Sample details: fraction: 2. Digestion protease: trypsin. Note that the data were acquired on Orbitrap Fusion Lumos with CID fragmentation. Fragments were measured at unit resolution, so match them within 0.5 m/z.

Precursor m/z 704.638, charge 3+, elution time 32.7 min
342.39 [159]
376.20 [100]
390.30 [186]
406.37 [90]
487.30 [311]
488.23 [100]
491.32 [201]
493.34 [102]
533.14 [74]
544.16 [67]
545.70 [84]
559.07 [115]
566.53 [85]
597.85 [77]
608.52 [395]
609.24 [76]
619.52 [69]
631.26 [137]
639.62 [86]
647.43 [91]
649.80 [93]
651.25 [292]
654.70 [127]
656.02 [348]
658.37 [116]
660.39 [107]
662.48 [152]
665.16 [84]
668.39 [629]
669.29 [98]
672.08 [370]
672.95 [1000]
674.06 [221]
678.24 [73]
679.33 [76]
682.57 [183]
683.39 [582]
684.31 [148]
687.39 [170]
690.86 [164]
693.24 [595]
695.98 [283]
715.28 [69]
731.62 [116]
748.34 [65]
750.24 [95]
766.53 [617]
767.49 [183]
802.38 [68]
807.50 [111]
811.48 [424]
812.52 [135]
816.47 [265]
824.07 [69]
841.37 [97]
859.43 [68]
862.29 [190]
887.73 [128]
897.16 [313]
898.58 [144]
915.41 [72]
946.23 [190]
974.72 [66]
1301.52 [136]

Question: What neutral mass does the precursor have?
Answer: The neutral mass is 2110.892 Da, from (m/z − 1.00728) × 3.

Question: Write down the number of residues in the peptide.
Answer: 15 residues long.

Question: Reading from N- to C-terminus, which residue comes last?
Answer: Residue: arginine (R).

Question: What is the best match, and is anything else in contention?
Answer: (tmt)-EQPVQC(cam)DEMDC(cam)TSQR
Est. probability: 99%

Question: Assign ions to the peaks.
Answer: 390.30 y3, 487.30 b2, 488.23 b2 iso1, 491.32 y4, 544.16 b7++, 608.52 b8++, 651.25 y5 or y10++, 683.39 b4, 684.31 b4 iso1, 715.28 y11++, 731.62 b10++, 748.34 y6-H2O, 766.53 y6, 767.49 y6 iso1, 802.38 b11-H2O++, 811.48 b5 or b11++, 862.29 b12++, 1301.52 y10